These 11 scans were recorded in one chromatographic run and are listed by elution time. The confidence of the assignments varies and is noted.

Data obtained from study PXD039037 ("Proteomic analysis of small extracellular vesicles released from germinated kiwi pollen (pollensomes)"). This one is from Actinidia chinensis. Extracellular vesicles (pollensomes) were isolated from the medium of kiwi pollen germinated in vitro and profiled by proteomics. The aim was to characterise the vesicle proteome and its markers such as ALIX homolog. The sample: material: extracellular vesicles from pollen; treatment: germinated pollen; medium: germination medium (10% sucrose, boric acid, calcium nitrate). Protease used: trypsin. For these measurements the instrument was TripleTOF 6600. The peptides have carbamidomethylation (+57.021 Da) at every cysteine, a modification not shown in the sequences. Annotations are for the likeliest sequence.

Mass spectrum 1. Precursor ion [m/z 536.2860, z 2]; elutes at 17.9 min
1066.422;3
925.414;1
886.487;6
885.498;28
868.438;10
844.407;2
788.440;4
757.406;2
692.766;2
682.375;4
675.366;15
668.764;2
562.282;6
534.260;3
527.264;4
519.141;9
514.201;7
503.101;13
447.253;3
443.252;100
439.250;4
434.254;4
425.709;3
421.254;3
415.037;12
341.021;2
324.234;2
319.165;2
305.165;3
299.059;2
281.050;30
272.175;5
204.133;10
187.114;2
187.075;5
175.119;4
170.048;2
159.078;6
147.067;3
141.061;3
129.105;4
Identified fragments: 204.13 (y2+) | 319.17 (y3+) | 447.25 (y4+) | 562.28 (y5+) | 675.37 (y6+) | 788.44 (y7+) | 885.50 (y8+) | 443.25 (y8++) | 187.08 (b2+) | 868.44 (b8+) | 434.25 (y8-H2O++) | 159.08 (a2+) | 439.25 (int(PLLD)) | 682.38 (int(PLLDKD))
Plausible peptides:
#1 GEPLLDKDGK, 0.99
Monoisotopic mass: 1070.5608 Da; Precursor error: -3.1 ppm; Matched intensity: 60%; Measured neutral mass: 1070.557 Da

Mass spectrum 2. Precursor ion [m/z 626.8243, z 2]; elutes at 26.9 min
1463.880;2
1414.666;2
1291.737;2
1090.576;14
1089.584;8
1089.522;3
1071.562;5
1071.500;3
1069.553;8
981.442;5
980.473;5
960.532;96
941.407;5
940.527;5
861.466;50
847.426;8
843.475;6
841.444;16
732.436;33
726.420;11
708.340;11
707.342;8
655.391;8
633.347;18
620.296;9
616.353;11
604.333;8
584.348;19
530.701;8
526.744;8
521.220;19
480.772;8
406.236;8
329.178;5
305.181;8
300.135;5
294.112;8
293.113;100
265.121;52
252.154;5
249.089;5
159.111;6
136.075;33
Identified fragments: 305.18 (y3+) | 406.24 (y4+) | 633.35 (y6+) | 732.44 (y7+) | 861.47 (y8+) | 960.53 (y9+) | 480.77 (y9++) | 1089.58 (y10+) | 293.11 (b2+) | 521.22 (b4+) | 620.30 (b5+) | 847.43 (b7+) | 1071.56 (y10-H2O+) | 1089.52 (b10-NH3+) | 265.12 (a2+) | 136.08 (imm(Y))
Plausible peptides:
#1 YEVEVNITSAK, 0.99
Monoisotopic mass: 1251.6347 Da; Precursor error: -0.5 ppm; Matched intensity: 69%; Measured neutral mass: 1251.634 Da

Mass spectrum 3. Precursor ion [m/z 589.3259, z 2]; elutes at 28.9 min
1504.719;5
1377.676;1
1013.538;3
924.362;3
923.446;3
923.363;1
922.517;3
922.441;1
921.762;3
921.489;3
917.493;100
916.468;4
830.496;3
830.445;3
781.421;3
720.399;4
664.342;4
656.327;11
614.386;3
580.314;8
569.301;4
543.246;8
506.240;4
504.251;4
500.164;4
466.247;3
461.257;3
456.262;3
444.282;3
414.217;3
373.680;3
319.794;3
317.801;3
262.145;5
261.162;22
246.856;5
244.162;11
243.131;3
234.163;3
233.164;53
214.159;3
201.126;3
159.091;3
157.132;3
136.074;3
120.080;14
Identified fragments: 244.16 (y2+) | 444.28 (y4+) | 614.39 (y6+) | 917.49 (y9+) | 261.16 (b2+) | 916.47 (b9-H2O+) | 1013.54 (b10-H2O+) | 233.16 (a2+) | 580.31 (precursor-H2O++) | 120.08 (imm(F))
Plausible peptides:
#1 FISDTVASIPK, 0.85
Monoisotopic mass: 1176.6390 Da; Precursor error: -1.5 ppm; Matched intensity: 64%; Measured neutral mass: 1176.637 Da

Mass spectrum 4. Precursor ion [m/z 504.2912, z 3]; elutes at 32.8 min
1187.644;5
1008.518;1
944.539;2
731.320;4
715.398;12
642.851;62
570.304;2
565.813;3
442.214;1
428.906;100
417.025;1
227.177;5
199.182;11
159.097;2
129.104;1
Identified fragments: 715.40 (y6+) | 944.54 (y8+) | 565.81 (y9++) | 1187.64 (y10+) | 642.85 (y11++) | 428.91 (y11+++) | 227.18 (b2+) | 199.18 (a2+) | 442.21 (int(PGWT)) | 570.30 (int(PGWTK))
Plausible peptides:
#1 LIPGWTKPICIGR, 0.90
Monoisotopic mass: 1509.8490 Da; Precursor error: +1.8 ppm; Matched intensity: 95%; Measured neutral mass: 1509.852 Da

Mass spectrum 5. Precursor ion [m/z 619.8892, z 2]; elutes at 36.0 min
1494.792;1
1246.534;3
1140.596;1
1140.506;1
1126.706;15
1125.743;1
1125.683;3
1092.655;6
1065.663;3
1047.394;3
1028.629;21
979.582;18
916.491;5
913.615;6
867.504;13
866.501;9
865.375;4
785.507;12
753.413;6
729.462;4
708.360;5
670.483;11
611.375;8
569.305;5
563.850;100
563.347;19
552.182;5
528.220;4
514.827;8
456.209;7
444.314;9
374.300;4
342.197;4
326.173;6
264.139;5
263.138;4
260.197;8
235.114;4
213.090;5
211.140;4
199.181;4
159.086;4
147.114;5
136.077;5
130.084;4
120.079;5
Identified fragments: 147.11 (y1+) | 260.20 (y2+) | 444.31 (y4+) | 670.48 (y6+) | 785.51 (y7+) | 913.62 (y8+) | 1028.63 (y9+) | 514.83 (y9++) | 1125.68 (y10+) | 563.35 (y10++) | 211.14 (b2+) | 326.17 (b3+) | 866.50 (b8+) | 979.58 (b9+) | 1092.66 (b10+) | 130.08 (y1-NH3+) | 611.38 (precursor-NH3++) | 456.21 (int(PDKD))
Plausible peptides:
#1 IPDKDILALIK, 0.99
Monoisotopic mass: 1237.7646 Da; Precursor error: -0.6 ppm; Matched intensity: 42%; Measured neutral mass: 1237.764 Da

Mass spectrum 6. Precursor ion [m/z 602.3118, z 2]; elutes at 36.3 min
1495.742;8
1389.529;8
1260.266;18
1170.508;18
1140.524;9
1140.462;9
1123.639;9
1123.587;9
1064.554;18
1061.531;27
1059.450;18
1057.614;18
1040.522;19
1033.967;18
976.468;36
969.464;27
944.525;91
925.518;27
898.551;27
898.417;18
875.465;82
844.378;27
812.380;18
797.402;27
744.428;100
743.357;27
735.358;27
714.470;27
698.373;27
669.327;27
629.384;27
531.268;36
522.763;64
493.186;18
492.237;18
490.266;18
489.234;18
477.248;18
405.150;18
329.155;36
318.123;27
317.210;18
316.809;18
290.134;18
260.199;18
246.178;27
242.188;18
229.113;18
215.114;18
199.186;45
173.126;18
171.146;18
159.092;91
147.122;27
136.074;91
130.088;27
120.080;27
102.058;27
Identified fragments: 246.18 (y2+) | 317.21 (y3+) | 629.38 (y6+) | 744.43 (y7+) | 875.47 (y8+) | 1061.53 (y9+) | 531.27 (y9++) | 329.16 (b3+) | 130.09 (y1-NH3+) | 522.76 (y9-NH3++) | 159.09 (imm(W))
Plausible peptides:
#1 AAWMDALQAVK, 0.90
Monoisotopic mass: 1202.6118 Da; Precursor error: -2.3 ppm; Matched intensity: 32%; Measured neutral mass: 1202.609 Da

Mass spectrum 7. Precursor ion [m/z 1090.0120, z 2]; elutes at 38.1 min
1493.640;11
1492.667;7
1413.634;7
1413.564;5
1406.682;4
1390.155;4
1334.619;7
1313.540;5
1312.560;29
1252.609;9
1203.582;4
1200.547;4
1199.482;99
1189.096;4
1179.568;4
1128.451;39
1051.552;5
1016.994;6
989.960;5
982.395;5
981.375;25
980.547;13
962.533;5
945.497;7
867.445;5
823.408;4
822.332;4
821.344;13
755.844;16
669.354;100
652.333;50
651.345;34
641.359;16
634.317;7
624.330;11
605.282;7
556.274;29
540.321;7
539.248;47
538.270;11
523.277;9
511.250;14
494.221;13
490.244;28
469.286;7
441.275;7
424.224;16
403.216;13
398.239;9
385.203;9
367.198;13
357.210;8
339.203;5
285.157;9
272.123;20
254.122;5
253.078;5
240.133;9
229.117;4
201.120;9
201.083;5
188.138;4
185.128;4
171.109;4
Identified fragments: 403.22 (y3+) | 490.24 (y4+) | 605.28 (y5+) | 821.34 (y7+) | 981.38 (y8+) | 1128.45 (y9+) | 1199.48 (y10+) | 1312.56 (y11+) | 1413.63 (y12+) | 755.84 (y13++) | 989.96 (y18++) | 201.08 (b2+) | 272.12 (b3+) | 385.20 (b4+) | 556.27 (b6+) | 669.35 (b7+) | 867.45 (b9+) | 980.55 (b10+) | 1492.67 (y13-H2O+) | 1493.64 (y13-NH3+) | 1016.99 (y19-NH3++) | 367.20 (b4-H2O+) | 424.22 (b5-H2O+) | 538.27 (b6-H2O+) | 539.25 (b6-NH3+) | 651.35 (b7-H2O+) | 652.33 (b7-NH3+) | 962.53 (b10-H2O+) | 357.21 (a4+) | 641.36 (a7+) | 185.13 (int(AL)) | 285.16 (int(LGN)) | 398.24 (int(LGNI))
Plausible peptides:
#1 EAALGNIPTIAFCDTDSPMR, 0.99
Monoisotopic mass: 2178.0085 Da; Precursor error: +0.4 ppm; Matched intensity: 78%; Measured neutral mass: 2178.009 Da

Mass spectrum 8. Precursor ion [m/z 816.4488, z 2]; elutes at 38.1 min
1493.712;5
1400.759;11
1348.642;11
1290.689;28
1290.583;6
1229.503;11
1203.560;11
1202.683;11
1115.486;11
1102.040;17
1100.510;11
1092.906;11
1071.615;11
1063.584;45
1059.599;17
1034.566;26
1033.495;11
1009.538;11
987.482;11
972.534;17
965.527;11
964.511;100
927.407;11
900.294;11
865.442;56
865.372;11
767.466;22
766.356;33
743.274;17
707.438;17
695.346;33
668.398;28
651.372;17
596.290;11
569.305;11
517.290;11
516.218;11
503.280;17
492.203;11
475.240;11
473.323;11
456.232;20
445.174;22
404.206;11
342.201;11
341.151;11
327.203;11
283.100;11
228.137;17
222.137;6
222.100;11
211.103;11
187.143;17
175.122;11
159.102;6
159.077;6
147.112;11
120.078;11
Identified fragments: 147.11 (y1+) | 695.35 (y6+) | 865.44 (y8+) | 964.51 (y9+) | 1063.58 (y10+) | 1290.69 (y12+) | 342.20 (b3+) | 668.40 (b6+) | 767.47 (b7+) | 651.37 (b6-NH3+) | 327.20 (int(LVN))
Plausible peptides:
#1 ELVNLVVVAGYNDVK, 0.90
Monoisotopic mass: 1630.8930 Da; Precursor error: -6.1 ppm; Matched intensity: 38%; Measured neutral mass: 1630.883 Da

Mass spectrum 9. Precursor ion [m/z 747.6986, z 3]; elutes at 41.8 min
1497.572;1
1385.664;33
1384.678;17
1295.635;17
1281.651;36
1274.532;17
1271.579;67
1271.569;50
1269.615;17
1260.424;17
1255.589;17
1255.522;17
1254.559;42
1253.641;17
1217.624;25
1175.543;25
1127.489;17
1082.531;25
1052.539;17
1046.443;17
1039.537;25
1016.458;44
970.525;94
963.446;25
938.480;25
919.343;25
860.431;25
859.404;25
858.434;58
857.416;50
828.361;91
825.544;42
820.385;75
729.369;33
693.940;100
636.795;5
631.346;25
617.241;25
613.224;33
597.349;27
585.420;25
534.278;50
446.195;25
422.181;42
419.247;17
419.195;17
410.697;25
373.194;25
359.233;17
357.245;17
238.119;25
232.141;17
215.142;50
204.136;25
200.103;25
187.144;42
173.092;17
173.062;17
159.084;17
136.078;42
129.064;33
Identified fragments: 204.14 (y2+) | 534.28 (y5+) | 828.36 (y7+) | 1016.46 (y9+) | 1271.58 (y12+) | 1384.68 (y13+) | 729.37 (b6+) | 970.53 (b8+) | 1254.56 (y12-NH3+) | 963.45 (y17-NH3++) | 373.19 (int(MLQ)) | 136.08 (imm(Y))
Plausible peptides:
#1 VAQWMLQIPSATSYMGCIGK, 0.90
Monoisotopic mass: 2240.0792 Da; Precursor error: -2.3 ppm; Matched intensity: 29%; Measured neutral mass: 2240.074 Da

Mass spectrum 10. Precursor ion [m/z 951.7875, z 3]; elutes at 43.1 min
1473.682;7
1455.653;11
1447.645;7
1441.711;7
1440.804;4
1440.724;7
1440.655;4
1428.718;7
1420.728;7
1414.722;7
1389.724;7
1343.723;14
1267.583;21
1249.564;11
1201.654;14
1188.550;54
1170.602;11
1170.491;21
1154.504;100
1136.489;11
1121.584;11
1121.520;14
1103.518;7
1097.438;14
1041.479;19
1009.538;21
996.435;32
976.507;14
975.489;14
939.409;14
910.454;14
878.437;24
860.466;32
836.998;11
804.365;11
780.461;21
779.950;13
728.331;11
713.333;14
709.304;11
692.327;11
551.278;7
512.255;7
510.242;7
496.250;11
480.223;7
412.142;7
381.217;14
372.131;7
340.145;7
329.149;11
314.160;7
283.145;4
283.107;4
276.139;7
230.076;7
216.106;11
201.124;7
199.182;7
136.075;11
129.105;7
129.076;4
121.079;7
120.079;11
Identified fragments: 510.24 (y4+) | 939.41 (y7+) | 996.44 (y8+) | 1154.50 (y10+) | 1267.58 (y11+) | 230.08 (b2+) | 329.15 (b3+) | 910.45 (b8+) | 1041.48 (b9+) | 1188.55 (b10+) | 1473.68 (b13+) | 340.15 (y5-NH3++) | 1136.49 (y10-H2O+) | 1249.56 (y11-H2O+) | 692.33 (b6-H2O+) | 1455.65 (b13-H2O+) | 728.33 (b13-H2O++) | 201.12 (int(TV)) | 120.08 (imm(F))
Plausible peptides:
#1 DNVPFHTVMFPSTLLGTGENWTMMK, 0.45
#2 DNVPFHTVMFPSTLIGTGENWTMMK, 0.45
These differ only by I and L, which have the same mass.
Measured neutral mass: 2852.341 Da

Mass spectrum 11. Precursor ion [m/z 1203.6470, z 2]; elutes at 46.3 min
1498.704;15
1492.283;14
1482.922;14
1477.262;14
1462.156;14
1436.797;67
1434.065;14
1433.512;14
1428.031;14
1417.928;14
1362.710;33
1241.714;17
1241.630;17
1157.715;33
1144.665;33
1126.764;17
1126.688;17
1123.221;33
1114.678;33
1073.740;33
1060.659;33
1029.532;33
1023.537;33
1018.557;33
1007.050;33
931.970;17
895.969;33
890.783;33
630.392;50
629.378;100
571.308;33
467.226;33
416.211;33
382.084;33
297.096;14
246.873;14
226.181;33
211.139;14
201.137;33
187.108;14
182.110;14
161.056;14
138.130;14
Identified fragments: 629.38 (y5+) | 1018.56 (y8+) | 1436.80 (y12+) | 895.97 (y15++) | 416.21 (b4+) | 1241.63 (b12+)
Plausible peptides:
#1 ISSQLSPWASALFEFLPPFIR, 0.90
Monoisotopic mass: 2405.2784 Da; Precursor error: +0.5 ppm; Matched intensity: 25%; Measured neutral mass: 2405.279 Da